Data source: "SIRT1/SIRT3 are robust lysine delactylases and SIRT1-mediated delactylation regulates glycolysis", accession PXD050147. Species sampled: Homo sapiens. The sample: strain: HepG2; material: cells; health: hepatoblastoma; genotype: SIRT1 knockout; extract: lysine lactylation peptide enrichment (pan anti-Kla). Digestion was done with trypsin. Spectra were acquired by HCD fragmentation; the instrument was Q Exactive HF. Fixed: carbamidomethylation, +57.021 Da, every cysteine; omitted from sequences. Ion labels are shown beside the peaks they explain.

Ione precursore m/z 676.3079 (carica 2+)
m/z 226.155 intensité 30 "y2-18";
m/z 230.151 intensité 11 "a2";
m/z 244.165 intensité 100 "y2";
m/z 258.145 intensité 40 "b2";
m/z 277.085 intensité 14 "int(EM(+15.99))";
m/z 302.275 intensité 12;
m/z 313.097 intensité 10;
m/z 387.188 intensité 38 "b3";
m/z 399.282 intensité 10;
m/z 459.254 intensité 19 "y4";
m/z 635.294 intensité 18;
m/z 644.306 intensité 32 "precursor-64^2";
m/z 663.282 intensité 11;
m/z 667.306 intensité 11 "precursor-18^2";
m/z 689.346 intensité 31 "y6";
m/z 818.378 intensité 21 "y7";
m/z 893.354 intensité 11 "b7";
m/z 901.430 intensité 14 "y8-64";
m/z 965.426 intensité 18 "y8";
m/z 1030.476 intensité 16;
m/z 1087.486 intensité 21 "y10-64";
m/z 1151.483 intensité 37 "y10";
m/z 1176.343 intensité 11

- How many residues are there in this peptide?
  11 amino acid residues.

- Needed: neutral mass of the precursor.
  The m/z less the proton mass (1.00728), all multiplied by 2, is 1350.601 Da.

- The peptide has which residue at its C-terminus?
  K, lysine.

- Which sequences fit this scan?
  K(+72.02)GEM(+15.99)ETESQPK
Confidence: probable
Alternative assignments: none close